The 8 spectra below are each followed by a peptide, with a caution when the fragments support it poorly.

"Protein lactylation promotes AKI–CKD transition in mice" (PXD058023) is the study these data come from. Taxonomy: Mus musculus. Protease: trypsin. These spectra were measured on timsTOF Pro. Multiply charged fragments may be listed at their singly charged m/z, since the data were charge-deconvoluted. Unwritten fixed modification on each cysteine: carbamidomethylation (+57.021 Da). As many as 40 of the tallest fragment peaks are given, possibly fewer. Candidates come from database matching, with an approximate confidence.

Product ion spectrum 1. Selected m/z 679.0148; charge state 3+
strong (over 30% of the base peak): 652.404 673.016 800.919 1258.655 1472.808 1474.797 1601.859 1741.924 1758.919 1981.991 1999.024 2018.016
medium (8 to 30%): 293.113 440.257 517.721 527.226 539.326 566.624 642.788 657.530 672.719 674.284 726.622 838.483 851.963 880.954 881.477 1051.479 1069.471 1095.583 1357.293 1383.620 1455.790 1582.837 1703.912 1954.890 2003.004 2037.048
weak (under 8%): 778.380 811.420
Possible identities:
  EFGTQK[+86.0368]YEQWIVGVHK (80%)
Fragment ions: 1758.919 y14, 673.016 prec-H2O+++, 1258.655 y10, 800.919 y12++, 652.404 y6, 1383.620 b10, 838.483 y7, 1582.837 y12-H2O, 539.326 y5, 1051.479 b8-H2O, 440.257 y4, 1095.583 y9, 1069.471 b8, 293.113 internal-YE

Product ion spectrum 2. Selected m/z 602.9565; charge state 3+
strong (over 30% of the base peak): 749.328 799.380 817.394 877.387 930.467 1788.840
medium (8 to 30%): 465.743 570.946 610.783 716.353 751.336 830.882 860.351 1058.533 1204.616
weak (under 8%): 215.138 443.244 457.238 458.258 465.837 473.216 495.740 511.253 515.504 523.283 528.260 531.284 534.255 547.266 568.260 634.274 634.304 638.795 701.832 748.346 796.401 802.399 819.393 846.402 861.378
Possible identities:
  K[+86.0368]DKEETIQDTQEEK (50%)
  KDK[+86.0368]EETIQDTQEEK (40%)
Fragment ions, taking the likeliest candidate: 877.387 y7, 817.394 b6, 799.380 b6-H2O, 930.467 b7, 749.328 y6, 465.743 b7++, 1058.533 b8, 830.882 b13++, 610.783 y10++, 716.353 b5, 860.351 y7-NH3, 215.138 internal-TI, 495.740 y8++, 634.304 y5, 458.258 b3, 701.832 b11++

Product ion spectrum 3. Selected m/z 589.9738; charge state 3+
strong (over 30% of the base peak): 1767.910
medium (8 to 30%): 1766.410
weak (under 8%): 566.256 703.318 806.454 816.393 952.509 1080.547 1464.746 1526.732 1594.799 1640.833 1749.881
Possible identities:
  K[+86.0368]LKDYAFIHFDER (25%)
  KLK[+86.0368]DYAFIHFDER (15%)
Fragment ions, taking the likeliest candidate: 1767.910 prec, 1464.746 b11, 703.318 y5, 952.509 b7, 566.256 y4, 816.393 y6

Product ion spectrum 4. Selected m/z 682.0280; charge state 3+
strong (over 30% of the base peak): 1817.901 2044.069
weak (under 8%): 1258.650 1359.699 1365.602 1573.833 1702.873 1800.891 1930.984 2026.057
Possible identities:
  IIDEK[+86.0368]TGVIEHEHPVNK (40%)
Fragment ions: 2044.069 prec, 1817.901 y15, 1930.984 y16, 1359.699 y12, 1702.873 y14, 1573.833 y13, 1258.650 y11

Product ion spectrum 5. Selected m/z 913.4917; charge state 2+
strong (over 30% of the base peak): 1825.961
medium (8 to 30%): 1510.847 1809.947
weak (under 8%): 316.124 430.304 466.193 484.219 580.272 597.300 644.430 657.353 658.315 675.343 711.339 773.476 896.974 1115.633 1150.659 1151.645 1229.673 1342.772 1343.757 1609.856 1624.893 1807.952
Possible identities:
  NSNPALNDNLEK[+86.0368]GLLK (90%)
Error: +5.9 ppm
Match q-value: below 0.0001
Fragment ions: 1825.961 prec, 1510.847 y13, 1229.673 y10, 1624.893 y14, 1115.633 y9, 597.300 b6, 580.272 b6-NH3, 773.476 y6, 711.339 b7, 430.304 y4, 316.124 b3, 484.219 b5, 644.430 y5, 1342.772 y11

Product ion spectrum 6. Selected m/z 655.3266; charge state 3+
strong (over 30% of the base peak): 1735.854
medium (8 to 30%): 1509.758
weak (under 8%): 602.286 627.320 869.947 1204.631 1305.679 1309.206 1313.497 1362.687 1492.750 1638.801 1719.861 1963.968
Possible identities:
  DLPEFGTQGGVHVHK[+72.0211]DR (35%)
Fragment ions: 1735.854 y15, 1509.758 y13, 1963.968 prec, 1362.687 y12, 1638.801 y14, 1305.679 y11, 1492.750 y13-NH3, 627.320 y4, 1204.631 y10, 602.286 b5

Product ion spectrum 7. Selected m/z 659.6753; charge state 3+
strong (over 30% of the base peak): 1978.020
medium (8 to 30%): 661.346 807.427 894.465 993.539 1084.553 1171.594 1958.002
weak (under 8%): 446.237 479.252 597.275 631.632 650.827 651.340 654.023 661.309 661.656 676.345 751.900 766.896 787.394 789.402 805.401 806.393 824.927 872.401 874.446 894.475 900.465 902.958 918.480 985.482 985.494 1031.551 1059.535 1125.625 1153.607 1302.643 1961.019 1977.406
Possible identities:
  K[+86.0368]KVDDDLGTIESLEEAK via the M+1 peak (35%)
  KK[+86.0368]VDDDLGTIESLEEAK via the M+1 peak (5%)
Fragment ions, taking the likeliest candidate: 1059.535 y10-NH3, 805.401 y7, 1153.607 b10-H2O, 676.345 y6, 918.480 y8, 650.827 b11++, 900.465 b7, 479.252 b8++, 787.394 b6

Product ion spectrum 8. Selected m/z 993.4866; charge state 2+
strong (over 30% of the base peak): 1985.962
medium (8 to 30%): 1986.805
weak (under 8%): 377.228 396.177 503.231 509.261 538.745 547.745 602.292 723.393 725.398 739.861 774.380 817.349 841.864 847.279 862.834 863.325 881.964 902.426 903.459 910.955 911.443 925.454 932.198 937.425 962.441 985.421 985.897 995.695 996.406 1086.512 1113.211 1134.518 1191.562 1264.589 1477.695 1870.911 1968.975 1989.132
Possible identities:
  YKPESDELTAEK[+86.0368]ITEF (40%)
Fragment ions: 1985.962 prec, 962.441 b8, 396.177 y3, 902.426 b15-NH3++, 910.955 b15++, 1477.695 b12, 723.393 y5, 509.261 y4, 1134.518 b10